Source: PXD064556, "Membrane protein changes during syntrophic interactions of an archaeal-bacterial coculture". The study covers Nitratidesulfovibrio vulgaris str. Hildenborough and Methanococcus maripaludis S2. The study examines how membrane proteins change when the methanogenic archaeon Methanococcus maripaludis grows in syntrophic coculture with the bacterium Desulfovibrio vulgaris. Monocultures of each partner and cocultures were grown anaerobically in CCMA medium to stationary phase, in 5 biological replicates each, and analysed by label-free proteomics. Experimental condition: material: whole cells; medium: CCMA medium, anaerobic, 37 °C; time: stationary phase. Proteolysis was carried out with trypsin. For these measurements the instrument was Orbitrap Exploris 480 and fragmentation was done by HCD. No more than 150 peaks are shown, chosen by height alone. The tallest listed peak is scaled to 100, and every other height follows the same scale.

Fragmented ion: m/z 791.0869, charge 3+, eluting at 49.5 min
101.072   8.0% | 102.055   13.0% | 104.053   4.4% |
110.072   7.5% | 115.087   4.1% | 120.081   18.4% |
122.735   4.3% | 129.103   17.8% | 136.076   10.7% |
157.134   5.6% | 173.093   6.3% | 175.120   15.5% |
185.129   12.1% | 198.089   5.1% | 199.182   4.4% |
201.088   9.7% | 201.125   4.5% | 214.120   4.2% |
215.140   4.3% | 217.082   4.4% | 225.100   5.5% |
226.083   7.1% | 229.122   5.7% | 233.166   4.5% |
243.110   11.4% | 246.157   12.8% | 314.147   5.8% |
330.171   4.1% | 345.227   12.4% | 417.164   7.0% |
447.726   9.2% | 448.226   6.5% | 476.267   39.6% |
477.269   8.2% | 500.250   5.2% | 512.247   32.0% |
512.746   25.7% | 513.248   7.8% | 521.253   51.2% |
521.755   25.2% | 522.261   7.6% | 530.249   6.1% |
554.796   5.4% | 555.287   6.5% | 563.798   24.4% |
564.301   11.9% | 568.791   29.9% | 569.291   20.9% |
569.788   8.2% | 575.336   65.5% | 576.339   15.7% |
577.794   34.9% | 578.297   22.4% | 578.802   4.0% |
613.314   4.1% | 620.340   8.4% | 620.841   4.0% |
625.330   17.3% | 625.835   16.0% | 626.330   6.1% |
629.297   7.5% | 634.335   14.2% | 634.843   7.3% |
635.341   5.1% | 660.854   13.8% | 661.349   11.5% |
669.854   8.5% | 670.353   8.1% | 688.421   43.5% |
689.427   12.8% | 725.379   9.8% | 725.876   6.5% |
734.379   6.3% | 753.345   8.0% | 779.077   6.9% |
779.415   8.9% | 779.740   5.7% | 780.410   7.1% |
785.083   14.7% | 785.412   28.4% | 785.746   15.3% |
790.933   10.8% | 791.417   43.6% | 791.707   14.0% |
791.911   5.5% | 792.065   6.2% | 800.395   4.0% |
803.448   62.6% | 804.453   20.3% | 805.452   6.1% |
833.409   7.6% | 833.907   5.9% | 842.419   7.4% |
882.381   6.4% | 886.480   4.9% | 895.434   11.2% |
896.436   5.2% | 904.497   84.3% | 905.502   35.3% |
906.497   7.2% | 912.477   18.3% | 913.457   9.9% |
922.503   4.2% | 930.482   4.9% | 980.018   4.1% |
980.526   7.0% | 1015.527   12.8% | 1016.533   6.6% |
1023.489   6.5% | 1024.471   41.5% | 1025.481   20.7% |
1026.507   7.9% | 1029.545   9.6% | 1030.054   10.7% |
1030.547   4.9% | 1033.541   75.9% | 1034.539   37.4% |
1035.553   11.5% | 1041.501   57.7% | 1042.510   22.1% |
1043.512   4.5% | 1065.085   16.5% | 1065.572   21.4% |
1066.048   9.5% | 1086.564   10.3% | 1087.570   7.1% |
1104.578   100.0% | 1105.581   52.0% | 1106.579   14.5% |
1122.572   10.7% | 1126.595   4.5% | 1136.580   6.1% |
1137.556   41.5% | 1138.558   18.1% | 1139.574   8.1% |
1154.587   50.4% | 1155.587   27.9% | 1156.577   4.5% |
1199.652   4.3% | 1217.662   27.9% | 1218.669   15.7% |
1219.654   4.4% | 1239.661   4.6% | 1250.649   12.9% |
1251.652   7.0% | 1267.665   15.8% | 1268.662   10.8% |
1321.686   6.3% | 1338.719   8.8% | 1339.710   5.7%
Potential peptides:
  QNAVDRLDEILAETDIVMVAR (confidence 99%)
Modifications: none
Elemental formula: C100H171N29O35S
Calculated monoisotopic mass: 2370.2213 Da
Matched intensity: 80%
Backbone bonds with an ion: 16 of 20
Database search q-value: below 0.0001
From protein: Pyruvate kinase (pyk, Q728T8)
Protein positions: 222-242
Taxon: Nitratidesulfovibrio vulgaris
Neutral mass: 2370.239 Da
Residues whose order the peaks leave open: Q1-N2, R6-E9
Peak labels:
175.120 y(1) +R
246.157 y(2) +A
345.227 y(3) +V
476.267 y(4) +M
575.336 y(5) +V
688.421 y(6) +I
803.448 y(7) +D
904.497 y(8) +T
1033.541 y(9) +E
1104.578 y(10) +A
1217.662 y(11) +L
922.503 y(16)++
980.018 y(17)++ +D
1029.545 y(18)++ +V
243.110 b(2) +QN
314.147 b(3) +A
1041.501 b(9)
521.253 b(9)++
1154.587 b(10) +I
577.794 b(10)++
1267.665 b(11) +L
634.335 b(11)++
1338.719 b(12) +A
669.854 b(12)++
734.379 b(13)++ +E
842.419 b(15)++ +TD
886.480 y(8)-H2O
1015.527 y(9)-H2O
1086.564 y(10)-H2O
1199.652 y(11)-H2O
225.100 b(2)-H2O
226.083 b(2)-NH3
895.434 b(8)-NH3
447.726 b(8)-H2O++
1023.489 b(9)-H2O
1024.471 b(9)-NH3
512.247 b(9)-H2O++
1136.580 b(10)-H2O
1137.556 b(10)-NH3
568.791 b(10)-H2O++
1250.649 b(11)-NH3
625.330 b(11)-H2O++
1321.686 b(12)-NH3
660.854 b(12)-H2O++
725.379 b(13)-H2O++
833.409 b(15)-H2O++
101.072 a(1)
1126.595 a(10)
785.083 precursor-H2O+++
785.412 precursor-NH3+++
157.134 int LA-CO
173.093 int AE-CO
185.129 int LA
201.088 int AE
201.125 int LD-CO
217.082 int TD
229.122 int LD
330.171 int TDI
417.164 int AETD
500.250 int DRLD
102.055 imm. E
104.053 imm. M
448.226 b(8)-H2O++ isotope
477.269 y(4) isotope
512.746 b(9)-H2O++ isotope
513.248 b(9)-H2O++ 2nd isotope
521.755 b(9)++ isotope
522.261 b(9)++ 2nd isotope
569.291 b(10)-H2O++ isotope
569.788 b(10)-H2O++ 2nd isotope
576.339 y(5) isotope
578.297 b(10)++ isotope
578.802 b(10)++ 2nd isotope
625.835 b(11)-H2O++ isotope
634.843 b(11)++ isotope
635.341 b(11)++ 2nd isotope
670.353 b(12)++ isotope
689.427 y(6) isotope
725.876 b(13)-H2O++ isotope
785.746 precursor-NH3+++ isotope
804.453 y(7) isotope
805.452 y(7) 2nd isotope
833.907 b(15)-H2O++ isotope
896.436 b(8)-NH3 isotope
905.502 y(8) isotope
980.526 y(17)++ isotope
1016.533 y(9)-H2O isotope
1025.481 b(9)-NH3 isotope
1030.054 y(18)++ isotope
1030.547 y(18)++ 2nd isotope
1034.539 y(9) isotope
1042.510 b(9) isotope
1043.512 b(9) 2nd isotope
1087.570 y(10)-H2O isotope
1105.581 y(10) isotope
1106.579 y(10) 2nd isotope
1138.558 b(10)-NH3 isotope
1155.587 b(10) isotope
1218.669 y(11) isotope
1251.652 b(11)-NH3 isotope
1268.662 b(11) isotope